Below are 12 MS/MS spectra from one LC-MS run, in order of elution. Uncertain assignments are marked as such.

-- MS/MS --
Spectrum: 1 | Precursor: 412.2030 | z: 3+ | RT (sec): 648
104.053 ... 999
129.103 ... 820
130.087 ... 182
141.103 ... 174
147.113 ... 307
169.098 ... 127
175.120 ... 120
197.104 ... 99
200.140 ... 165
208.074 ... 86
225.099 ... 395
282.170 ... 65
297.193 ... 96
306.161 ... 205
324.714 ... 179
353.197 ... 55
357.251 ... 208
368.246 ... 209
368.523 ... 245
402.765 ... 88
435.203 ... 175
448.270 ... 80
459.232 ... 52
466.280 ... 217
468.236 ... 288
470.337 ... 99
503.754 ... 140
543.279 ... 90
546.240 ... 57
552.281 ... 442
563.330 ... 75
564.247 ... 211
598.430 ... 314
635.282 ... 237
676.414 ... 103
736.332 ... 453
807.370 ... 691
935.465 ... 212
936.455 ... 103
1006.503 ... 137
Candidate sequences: unknown

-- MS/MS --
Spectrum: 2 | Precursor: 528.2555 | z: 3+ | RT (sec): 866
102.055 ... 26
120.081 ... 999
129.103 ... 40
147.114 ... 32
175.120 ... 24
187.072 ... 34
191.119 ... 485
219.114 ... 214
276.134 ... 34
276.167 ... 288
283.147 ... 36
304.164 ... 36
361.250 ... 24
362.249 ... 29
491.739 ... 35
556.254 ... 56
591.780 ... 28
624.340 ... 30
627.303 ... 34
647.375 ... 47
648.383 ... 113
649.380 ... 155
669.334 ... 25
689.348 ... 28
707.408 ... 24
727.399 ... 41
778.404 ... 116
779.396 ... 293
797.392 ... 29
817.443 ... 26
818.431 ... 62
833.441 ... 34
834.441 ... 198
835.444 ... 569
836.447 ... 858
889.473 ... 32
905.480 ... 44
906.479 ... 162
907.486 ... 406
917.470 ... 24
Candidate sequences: no confident match

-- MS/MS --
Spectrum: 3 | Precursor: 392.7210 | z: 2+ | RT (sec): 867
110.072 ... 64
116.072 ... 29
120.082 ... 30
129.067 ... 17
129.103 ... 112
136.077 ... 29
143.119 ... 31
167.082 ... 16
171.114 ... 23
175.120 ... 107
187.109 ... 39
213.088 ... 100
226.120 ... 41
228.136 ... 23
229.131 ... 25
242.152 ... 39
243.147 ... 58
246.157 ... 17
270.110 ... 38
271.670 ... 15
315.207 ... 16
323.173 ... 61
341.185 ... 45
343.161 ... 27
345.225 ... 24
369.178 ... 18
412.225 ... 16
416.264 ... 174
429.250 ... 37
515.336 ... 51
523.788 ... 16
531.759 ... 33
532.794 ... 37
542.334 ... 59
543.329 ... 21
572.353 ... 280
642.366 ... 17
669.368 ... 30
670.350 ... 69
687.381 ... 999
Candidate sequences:
#1 PDGVK(ac)AR (0.40)
#2 DPGVK(ac)AR (0.35)
Peak identities under the best match: 687.38 is y(6) | 572.35 is y(5) | 416.26 is y(3) | 175.12 is y(1) | 213.09 is b(2) | 670.35 is y(6)-NH3 | 515.34 is y(4) | 341.19 is a(4) | 242.15 is internal K(ac)A | 270.11 is b(3) | 143.12 is Imm-K(ac) | 669.37 is y(6)-H2O | 229.13 is y(2)-NH3 | 369.18 is b(4) | 246.16 is y(2)

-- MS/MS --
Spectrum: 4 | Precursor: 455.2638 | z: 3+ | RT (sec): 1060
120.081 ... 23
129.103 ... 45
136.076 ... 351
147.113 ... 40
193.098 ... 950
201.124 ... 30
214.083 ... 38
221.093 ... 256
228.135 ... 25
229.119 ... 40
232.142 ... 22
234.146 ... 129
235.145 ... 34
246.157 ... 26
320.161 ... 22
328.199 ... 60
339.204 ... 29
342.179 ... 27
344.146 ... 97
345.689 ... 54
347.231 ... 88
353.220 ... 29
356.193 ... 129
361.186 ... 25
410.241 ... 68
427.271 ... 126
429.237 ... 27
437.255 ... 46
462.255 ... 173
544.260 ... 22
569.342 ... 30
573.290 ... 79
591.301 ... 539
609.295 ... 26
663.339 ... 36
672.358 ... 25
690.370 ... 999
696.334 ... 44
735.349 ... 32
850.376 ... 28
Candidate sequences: not identified
Some peaks fit a peptide that may have been co-isolated: GYVEDLSK/2 at m/z 455.73, with 147.11 is y(1) | 221.09 is b(2) | 234.15 is y(2) | 320.16 is b(3) | 347.23 is y(3) | 462.26 is y(4) | 591.30 is y(5) | 690.37 is y(6)

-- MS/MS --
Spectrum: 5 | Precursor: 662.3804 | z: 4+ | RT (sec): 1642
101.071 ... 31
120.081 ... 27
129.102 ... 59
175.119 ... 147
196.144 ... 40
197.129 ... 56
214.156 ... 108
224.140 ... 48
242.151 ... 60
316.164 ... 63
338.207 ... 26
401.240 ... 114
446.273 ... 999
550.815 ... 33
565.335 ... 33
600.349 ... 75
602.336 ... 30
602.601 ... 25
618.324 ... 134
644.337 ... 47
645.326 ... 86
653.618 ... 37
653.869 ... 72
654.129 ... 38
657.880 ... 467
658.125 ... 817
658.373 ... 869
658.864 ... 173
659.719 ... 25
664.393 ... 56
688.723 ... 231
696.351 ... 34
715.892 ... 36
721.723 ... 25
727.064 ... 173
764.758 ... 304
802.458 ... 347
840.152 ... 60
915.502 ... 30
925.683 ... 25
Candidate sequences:
#1 QLILDSGAREVHKVLADQTQIRR (0.98)
Residues the ladder does not order: S6-H12, L15-D17, Q18-R22
Peak identities: 658.37 is prec-NH3⁴⁺ 13C | 658.13 is prec-NH3⁴⁺ | 657.88 is prec-H2O⁴⁺ | 802.46 is y(21)³⁺ | 764.76 is y(20)³⁺ | 688.72 is y(18)³⁺ | 727.06 is y(19)³⁺ | 175.12 is y(1) | 401.24 is y(6)²⁺ | 214.16 is a(2) | 600.35 is y(10)²⁺ | 840.15 is y(22)³⁺ | 242.15 is b(2) | 664.39 is y(11)²⁺ | 224.14 is b(2)-H2O | 715.89 is b(13)-NH3²⁺ | 550.82 is y(9)²⁺ | 565.34 is b(5)-H2O | 101.07 is a(1) | 338.21 is b(3)-NH3

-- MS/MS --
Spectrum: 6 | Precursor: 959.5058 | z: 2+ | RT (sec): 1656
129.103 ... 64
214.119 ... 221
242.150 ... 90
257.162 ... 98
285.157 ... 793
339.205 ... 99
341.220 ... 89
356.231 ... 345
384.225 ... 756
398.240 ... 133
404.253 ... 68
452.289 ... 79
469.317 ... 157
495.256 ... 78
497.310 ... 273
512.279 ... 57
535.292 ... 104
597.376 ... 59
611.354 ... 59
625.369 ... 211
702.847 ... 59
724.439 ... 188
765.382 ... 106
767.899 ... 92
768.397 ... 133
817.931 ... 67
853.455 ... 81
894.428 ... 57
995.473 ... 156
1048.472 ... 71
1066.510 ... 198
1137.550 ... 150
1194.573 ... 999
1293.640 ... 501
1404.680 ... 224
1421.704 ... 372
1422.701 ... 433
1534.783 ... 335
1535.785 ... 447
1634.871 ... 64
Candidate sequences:
#1 IQAIQQAVKDGKM(ox)TQDK (0.30)
#2 AVGLDVPMPGELMYRLR as its M+1 isotope (0.05)
Peak identities under the best match: 1066.51 is y(9) | 242.15 is b(2) | 129.10 is y(1)-H2O

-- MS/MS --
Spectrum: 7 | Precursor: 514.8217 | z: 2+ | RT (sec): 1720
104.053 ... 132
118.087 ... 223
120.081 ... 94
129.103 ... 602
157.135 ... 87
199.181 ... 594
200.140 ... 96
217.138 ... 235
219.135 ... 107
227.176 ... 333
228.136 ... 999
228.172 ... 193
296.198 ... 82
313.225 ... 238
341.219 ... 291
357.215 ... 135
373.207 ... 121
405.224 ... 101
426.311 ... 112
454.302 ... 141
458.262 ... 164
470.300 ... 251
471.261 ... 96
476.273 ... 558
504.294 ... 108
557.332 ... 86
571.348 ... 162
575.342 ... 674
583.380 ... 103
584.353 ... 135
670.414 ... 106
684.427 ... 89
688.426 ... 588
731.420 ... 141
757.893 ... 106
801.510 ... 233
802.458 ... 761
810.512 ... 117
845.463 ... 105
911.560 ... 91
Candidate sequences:
#1 LIAFIQPAR (0.75)
Peak identities: 802.46 is y(7) | 199.18 is a(2) | 227.18 is b(2) | 731.42 is y(6) | 584.35 is y(5) | 120.08 is Imm-F

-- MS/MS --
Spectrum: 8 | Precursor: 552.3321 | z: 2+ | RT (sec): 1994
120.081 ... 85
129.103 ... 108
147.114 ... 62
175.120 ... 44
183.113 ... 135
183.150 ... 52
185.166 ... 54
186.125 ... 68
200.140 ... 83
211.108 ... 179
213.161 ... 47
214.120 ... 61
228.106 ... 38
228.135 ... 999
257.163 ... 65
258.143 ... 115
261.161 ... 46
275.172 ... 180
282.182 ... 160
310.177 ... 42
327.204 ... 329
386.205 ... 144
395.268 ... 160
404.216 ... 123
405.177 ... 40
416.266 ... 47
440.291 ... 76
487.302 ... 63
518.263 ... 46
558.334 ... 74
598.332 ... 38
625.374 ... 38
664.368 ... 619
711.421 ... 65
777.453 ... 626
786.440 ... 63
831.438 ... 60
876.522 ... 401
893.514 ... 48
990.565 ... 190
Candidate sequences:
#1 LNVLLFEQK (0.90)
Residues the ladder does not order: L5-F6
Peak identities: 228.14 is b(2) | 777.45 is y(6) | 664.37 is y(5) | 876.52 is y(7) | 327.20 is b(3) | 990.57 is y(8) | 275.17 is y(2) | 211.11 is b(2)-NH3 | 386.21 is y(3)-H2O | 404.22 is y(3) | 258.14 is y(2)-NH3 | 129.10 is y(1)-H2O | 120.08 is Imm-F | 200.14 is a(2) | 440.29 is b(4) | 186.13 is internal NV-CO | 257.16 is y(2)-H2O | 147.11 is y(1) | 214.12 is internal NV | 185.17 is internal VL-CO | 213.16 is internal VL | 518.26 is internal LFEQ | 261.16 is internal LF | 310.18 is b(3)-NH3 | 405.18 is internal FEQ

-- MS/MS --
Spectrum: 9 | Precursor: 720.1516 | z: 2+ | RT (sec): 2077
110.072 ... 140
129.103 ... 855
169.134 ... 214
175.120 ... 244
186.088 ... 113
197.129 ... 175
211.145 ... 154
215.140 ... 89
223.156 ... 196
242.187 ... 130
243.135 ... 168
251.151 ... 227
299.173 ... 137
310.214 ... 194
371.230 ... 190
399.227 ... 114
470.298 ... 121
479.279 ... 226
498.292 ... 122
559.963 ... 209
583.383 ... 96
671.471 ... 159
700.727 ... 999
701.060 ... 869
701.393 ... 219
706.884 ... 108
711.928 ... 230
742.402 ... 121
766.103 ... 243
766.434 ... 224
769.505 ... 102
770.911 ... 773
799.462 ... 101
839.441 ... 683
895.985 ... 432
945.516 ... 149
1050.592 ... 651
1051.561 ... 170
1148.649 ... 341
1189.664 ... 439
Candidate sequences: none found

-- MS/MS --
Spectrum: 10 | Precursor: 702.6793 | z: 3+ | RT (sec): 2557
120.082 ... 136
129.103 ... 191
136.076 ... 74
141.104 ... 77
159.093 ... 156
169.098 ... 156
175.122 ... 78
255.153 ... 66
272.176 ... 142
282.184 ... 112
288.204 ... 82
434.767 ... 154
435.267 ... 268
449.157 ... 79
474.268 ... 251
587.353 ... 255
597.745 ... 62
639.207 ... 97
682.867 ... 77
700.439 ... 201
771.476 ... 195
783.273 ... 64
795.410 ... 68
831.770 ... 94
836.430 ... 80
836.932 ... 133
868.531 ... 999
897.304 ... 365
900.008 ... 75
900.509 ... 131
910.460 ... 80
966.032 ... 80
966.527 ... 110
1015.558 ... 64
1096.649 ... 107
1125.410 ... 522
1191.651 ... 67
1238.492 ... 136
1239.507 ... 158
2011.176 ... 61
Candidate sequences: no peptide assigned

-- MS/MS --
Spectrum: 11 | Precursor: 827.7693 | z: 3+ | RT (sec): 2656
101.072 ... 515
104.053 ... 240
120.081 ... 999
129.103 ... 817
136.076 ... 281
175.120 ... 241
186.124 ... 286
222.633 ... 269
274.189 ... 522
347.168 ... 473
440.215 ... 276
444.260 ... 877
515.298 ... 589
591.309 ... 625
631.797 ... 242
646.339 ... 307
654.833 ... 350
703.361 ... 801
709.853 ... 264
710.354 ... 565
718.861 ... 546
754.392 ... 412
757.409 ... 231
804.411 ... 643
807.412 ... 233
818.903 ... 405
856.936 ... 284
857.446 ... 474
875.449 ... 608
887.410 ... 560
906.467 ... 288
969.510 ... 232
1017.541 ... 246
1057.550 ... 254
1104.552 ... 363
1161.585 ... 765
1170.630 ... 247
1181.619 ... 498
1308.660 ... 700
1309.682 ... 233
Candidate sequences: not identified

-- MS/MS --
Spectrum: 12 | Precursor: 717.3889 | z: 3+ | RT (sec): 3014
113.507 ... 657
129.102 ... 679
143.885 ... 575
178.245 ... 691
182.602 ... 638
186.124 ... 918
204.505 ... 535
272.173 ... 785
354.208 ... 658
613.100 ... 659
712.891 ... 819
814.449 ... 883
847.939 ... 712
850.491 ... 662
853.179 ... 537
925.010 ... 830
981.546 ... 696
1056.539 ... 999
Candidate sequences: not identified

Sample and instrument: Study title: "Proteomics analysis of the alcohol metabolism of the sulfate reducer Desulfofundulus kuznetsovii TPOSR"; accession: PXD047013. The sample was sourced from Desulfofundulus sp. TPOSR. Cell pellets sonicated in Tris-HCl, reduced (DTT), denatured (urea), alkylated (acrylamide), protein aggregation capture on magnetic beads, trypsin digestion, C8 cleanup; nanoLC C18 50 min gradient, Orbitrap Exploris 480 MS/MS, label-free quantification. The sample: strain: TPOSR (DSM 110707); genome: GCF_011393055.1; material: cells; treatment: lactate (20 mM) as electron donor; time: mid-exponential phase. Protease: trypsin. Data were collected with HCD fragmentation on Orbitrap Exploris 480.